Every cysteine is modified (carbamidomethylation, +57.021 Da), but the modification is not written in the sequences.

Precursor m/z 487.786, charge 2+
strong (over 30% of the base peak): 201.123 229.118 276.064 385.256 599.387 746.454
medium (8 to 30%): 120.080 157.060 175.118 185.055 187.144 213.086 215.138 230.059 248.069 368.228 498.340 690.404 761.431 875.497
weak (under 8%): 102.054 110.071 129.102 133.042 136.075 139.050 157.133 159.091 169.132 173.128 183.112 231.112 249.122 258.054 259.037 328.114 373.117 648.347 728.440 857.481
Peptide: VEFTIPLR [confident]
Formula: C46H75N11O12 | Calculated monoisotopic mass: 973.5597 Da | Explained intensity: 58% | Cleavages seen: 6 of 7 | Observed mass: 973.557 Da
Explained peaks: immonium E (102.054) | immonium F (120.080) | y1 (175.118) | internal-TI-CO (187.144) | a2 (201.123) | internal-TI (215.138) | b2 (229.118) | internal-FT-H2O (231.112) | internal-FT (249.122) | y3-NH3 (368.228) | y3 (385.256) | y4 (498.340) | y5 (599.387) | y6-H2O (728.440) | y6 (746.454) | y7-H2O (857.481) | y7 (875.497)

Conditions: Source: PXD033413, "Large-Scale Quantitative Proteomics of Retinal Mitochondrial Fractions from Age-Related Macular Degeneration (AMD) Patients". Biological source: Homo sapiens. Sample conditions: material: retinal pigment epithelium, organelle-enriched fraction; clinical group: no AMD (Minnesota Grading System stage 1). Protein digestion was performed with trypsin. Mass spectrometer: Orbitrap Fusion Lumos.